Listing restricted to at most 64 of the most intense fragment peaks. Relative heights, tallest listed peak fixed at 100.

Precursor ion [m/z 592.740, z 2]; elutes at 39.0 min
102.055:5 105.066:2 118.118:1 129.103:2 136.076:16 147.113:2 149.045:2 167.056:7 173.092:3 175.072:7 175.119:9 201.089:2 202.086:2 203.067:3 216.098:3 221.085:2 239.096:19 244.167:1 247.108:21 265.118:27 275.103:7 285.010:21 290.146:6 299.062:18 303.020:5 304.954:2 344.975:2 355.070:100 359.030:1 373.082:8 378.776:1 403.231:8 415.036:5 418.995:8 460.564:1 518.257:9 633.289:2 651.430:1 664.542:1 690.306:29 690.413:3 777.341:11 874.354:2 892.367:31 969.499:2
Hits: {"EYN[Deamidated]SGDDLDR": "99%"}
Theoretical neutral mass: 1183.4629 Da | Intensity explained: 38% | Backbone bonds with an ion: 8 of 9 | Observed mass: 1183.465 Da
Peaks accounted for:
102.055 5 a1+
105.066 2 ?
118.118 1 ?
129.103 2 ?
136.076 16 Imm-Y
147.113 2 ?
149.045 2 ?
167.056 7 ?
173.092 3 ?
175.072 7 ?
175.119 9 y1+
201.089 2 ?
202.086 2 ?
203.067 3 ?
216.098 3 ?
221.085 2 ?
239.096 19 ?
244.167 1 ?
247.108 21 ?
265.118 27 a2+
275.103 7 b2-H2O+
285.010 21 ?
290.146 6 y2+
299.062 18 ?
303.020 5 ?
304.954 2 ?
344.975 2 ?
355.070 100 ?
359.030 1 ?
373.082 8 ?
378.776 1 ?
403.231 8 y3+
415.036 5 ?
418.995 8 ?
460.564 1 ?
518.257 9 y4+
633.289 2 y5+
651.430 1 ?
664.542 1 ?
690.306 29 y6+
690.413 3 ?
777.341 11 y7+
874.354 2 y8-H2O+
892.367 31 y8+
969.499 2 ?

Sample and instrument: Sample: Homo sapiens. Conditions of this sample: material: cell line. The protease here was trypsin. Precursor fragmentation: HCD.